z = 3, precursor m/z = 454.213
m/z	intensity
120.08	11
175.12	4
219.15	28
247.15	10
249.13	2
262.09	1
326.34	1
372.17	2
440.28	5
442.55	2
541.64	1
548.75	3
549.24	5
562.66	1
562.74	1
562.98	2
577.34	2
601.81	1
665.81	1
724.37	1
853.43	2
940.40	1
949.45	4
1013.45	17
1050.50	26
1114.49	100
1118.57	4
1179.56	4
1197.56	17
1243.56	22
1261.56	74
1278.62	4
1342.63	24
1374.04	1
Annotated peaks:
175.12  y1
440.28  y3
724.37  y5
1013.45  y7
1114.49  y8
372.17  y8+++
1261.56  y9
247.15  b2
949.45  y7-CH4SO
1050.50  y8-CH4SO
548.75  y8-H2O++
549.24  y8-NH3++
1197.56  y9-CH4SO
1243.56  y9-H2O
219.15  a2
249.13  int. FT
262.09  int. TC[Carbamidomethyl]
120.08  imm F
Peptide call: VFTC[Carbamidomethyl]EM[Oxidation]HHKR
Certainty: confident
Formula: C57H89N19O16S2 | Calculated monoisotopic mass: 1359.6176 Da | Backbone bonds with an ion: 6 of 9 | Source protein: Elongation factor 1 alpha-like protein (C1K9U9) | Protein positions: 298-307 | Order taken from the database: C4-E5, M6-H7, H8-K9

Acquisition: organism=Diplonema papillatum. Sample conditions: strain: ATCC 50162; material: cells; medium: ocean salt medium with 1% horse serum and 0.04% yeast extract; time: late exponential phase. Digestion enzyme: trypsin. Instrument: LTQ Orbitrap Elite. Charge deconvolution was applied to those fragments whose charge was readable.